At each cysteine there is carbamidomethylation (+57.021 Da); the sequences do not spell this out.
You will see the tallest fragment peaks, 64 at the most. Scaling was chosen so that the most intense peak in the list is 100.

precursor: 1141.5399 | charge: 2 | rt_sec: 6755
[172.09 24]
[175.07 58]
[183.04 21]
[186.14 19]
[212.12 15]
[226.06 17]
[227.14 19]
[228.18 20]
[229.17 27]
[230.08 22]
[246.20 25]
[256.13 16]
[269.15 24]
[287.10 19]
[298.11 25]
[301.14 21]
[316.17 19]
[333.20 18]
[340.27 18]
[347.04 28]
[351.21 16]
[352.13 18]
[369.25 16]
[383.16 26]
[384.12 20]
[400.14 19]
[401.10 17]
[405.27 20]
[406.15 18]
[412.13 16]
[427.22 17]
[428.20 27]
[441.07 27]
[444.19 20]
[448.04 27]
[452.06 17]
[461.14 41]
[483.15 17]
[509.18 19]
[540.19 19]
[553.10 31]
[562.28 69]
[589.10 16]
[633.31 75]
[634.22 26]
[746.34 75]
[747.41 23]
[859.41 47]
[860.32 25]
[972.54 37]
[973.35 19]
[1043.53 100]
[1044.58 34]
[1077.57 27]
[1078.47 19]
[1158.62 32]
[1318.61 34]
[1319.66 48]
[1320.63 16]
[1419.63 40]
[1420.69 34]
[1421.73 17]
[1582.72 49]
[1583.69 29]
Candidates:
#1 LNGDNGEYTCDALIIATGASAR | almost certain, 99%
Mods: only the fixed ones; Elemental formula: C94H152N28O36S; Calculated mass: 2281.0645 Da; Explained intensity: 57%; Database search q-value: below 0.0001; Taxon: Escherichia coli
Labelled peaks: 1043.53 y11; 633.31 y7; 746.34 y8; 562.28 y6; 175.07 y1; 1582.72 y15; 859.41 y9; 461.14 y5; 1419.63 y14; 972.54 y10; 1420.69 y14 13C; 1044.58 y11 13C; 1318.61 y13; 1158.62 y12; 553.10 b6-H2O; 1583.69 y15 13C; 383.16 b4-NH3; 634.22 y7 13C; 860.32 y9 13C; 246.20 y2; 747.41 y8 13C; 444.19 y5-NH3; 228.18 b2; 316.17 y3-NH3; 973.35 y10 13C; 400.14 b4; 333.20 y3

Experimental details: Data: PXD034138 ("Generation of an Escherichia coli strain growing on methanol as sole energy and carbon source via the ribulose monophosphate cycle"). The origin of the sample is Escherichia coli. Conditions of this sample: material: cells. Proteolytic enzyme: trypsin. Mass spectrometer used: Orbitrap Fusion Lumos. Fragments were measured at unit resolution, so match them within 0.5 m/z.